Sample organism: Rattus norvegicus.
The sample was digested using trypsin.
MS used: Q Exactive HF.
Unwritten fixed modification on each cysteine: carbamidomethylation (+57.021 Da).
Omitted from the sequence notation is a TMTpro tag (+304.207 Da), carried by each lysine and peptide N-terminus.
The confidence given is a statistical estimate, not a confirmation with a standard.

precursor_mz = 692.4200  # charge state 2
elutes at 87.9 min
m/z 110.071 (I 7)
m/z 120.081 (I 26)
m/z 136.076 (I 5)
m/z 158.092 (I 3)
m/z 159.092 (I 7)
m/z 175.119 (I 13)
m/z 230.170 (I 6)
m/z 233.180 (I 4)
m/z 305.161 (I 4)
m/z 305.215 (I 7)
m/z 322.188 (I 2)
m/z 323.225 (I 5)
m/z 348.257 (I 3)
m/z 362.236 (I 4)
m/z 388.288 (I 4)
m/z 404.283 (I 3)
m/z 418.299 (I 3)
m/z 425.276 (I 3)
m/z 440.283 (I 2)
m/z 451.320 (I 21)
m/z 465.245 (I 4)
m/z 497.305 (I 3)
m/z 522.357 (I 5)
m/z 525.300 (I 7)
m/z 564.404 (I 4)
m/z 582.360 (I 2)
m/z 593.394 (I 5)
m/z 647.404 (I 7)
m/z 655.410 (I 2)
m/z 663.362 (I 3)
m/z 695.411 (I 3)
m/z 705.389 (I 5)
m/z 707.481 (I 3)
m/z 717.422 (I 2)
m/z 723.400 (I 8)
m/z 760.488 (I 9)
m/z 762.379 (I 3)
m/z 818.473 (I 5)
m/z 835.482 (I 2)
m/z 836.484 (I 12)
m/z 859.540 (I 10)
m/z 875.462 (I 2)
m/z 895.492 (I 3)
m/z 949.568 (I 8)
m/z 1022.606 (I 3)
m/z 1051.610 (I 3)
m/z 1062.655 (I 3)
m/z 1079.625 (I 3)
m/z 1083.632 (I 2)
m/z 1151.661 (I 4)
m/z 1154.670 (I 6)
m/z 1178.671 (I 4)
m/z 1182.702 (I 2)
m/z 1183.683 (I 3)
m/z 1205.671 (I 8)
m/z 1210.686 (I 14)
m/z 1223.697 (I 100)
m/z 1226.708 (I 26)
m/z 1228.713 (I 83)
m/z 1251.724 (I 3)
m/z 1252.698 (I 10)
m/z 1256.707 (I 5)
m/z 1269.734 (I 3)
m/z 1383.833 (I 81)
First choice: GYPTLLLFR
Confidence: 0.99
Calculated mass: 1382.8247 Da; Precursor mass error: +0.6 ppm; Explained intensity: 34%; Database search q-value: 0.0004; Protein match: protein disulfide-isomerase (Txndc5, A0ABK0M279); Neutral mass: 1382.825 Da; Residues whose order the peaks leave open: P3-T4
Assignments:
m/z 110.071 (I 7) = ?
m/z 120.081 (I 26) = immonium F
m/z 136.076 (I 5) = immonium Y
m/z 158.092 (I 3) = y1-NH3
m/z 159.092 (I 7) = ?
m/z 175.119 (I 13) = y1
m/z 230.170 (I 6) = ?
m/z 233.180 (I 4) = ?
m/z 305.161 (I 4) = y2-NH3
m/z 305.215 (I 7) = whole tag
m/z 322.188 (I 2) = y2
m/z 323.225 (I 5) = ?
m/z 348.257 (I 3) = ?
m/z 362.236 (I 4) = b1
m/z 388.288 (I 4) = ?
m/z 404.283 (I 3) = ?
m/z 418.299 (I 3) = ?
m/z 425.276 (I 3) = ?
m/z 440.283 (I 2) = ?
m/z 451.320 (I 21) = ?
m/z 465.245 (I 4) = ?
m/z 497.305 (I 3) = a2
m/z 522.357 (I 5) = ?
m/z 525.300 (I 7) = b2
m/z 564.404 (I 4) = ?
m/z 582.360 (I 2) = ?
m/z 593.394 (I 5) = ?
m/z 647.404 (I 7) = ?
m/z 655.410 (I 2) = ?
m/z 663.362 (I 3) = ?
m/z 695.411 (I 3) = ?
m/z 705.389 (I 5) = b4-H2O
m/z 707.481 (I 3) = ?
m/z 717.422 (I 2) = ?
m/z 723.400 (I 8) = b4
m/z 760.488 (I 9) = ?
m/z 762.379 (I 3) = ?
m/z 818.473 (I 5) = b5-H2O
m/z 835.482 (I 2) = ?
m/z 836.484 (I 12) = b5
m/z 859.540 (I 10) = y7
m/z 875.462 (I 2) = ?
m/z 895.492 (I 3) = ?
m/z 949.568 (I 8) = b6
m/z 1022.606 (I 3) = y8
m/z 1051.610 (I 3) = ?
m/z 1062.655 (I 3) = b7
m/z 1079.625 (I 3) = ?
m/z 1083.632 (I 2) = ?
m/z 1151.661 (I 4) = ?
m/z 1154.670 (I 6) = ?
m/z 1178.671 (I 4) = ?
m/z 1182.702 (I 2) = ?
m/z 1183.683 (I 3) = ?
m/z 1205.671 (I 8) = ?
m/z 1210.686 (I 14) = ?
m/z 1223.697 (I 100) = ?
m/z 1226.708 (I 26) = ?
m/z 1228.713 (I 83) = ?
m/z 1251.724 (I 3) = ?
m/z 1252.698 (I 10) = ?
m/z 1256.707 (I 5) = ?
m/z 1269.734 (I 3) = ?
m/z 1383.833 (I 81) = precursor